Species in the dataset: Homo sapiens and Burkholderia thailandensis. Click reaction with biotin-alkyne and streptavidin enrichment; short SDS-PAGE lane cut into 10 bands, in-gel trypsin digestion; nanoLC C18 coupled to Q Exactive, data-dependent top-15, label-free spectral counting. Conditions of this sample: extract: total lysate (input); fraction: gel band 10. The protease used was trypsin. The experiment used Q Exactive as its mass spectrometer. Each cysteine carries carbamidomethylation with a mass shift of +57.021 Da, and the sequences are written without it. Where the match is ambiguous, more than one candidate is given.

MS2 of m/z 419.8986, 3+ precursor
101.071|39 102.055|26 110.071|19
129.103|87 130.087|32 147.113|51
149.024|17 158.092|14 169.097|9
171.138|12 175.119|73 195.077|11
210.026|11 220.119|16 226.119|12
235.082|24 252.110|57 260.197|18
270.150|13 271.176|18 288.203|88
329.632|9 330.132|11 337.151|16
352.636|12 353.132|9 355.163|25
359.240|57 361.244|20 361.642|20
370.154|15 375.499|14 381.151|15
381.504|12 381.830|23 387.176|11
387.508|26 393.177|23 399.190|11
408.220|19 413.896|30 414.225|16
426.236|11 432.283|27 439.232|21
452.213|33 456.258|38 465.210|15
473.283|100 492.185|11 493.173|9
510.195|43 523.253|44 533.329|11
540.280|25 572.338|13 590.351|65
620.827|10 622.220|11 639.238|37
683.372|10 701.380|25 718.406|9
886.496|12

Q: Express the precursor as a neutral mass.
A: Result 1256.674 Da; calc: (m/z − 1.00728) × 3.

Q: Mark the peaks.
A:
y1+ +K: 147.113
y2+ +L: 260.197
y3+ +T: 361.244
y4+ +A: 432.283
y5+ +T: 533.329
y6+ +G: 590.351
y7+ +Q: 718.406
y9+ +PA: 886.496
b5+: 540.280
y1-H2O+: 129.103
y1-NH3+: 130.087
y6-H2O+: 572.338
y7-NH3+: 701.380
b3-NH3+: 355.163
b4-NH3+: 452.213
b4-H2O++: 226.119
b5-NH3+: 523.253
a1+: 101.071
p-H2O+++: 413.896
p-NH3+++: 414.225

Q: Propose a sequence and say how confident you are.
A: QDKPAQGTATLK
Probability correct: 0.99
Competing matches: none in contention

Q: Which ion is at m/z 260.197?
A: m/z 260.197 is y2+: the last 2 residues (LK), charge 1+.

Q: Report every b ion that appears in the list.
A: b5.

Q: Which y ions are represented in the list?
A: y1, y2, y3, y4, y5, y6, y7 and y9.

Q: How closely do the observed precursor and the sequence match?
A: The calculated m/z is 419.8981, so the error is +1.2 ppm.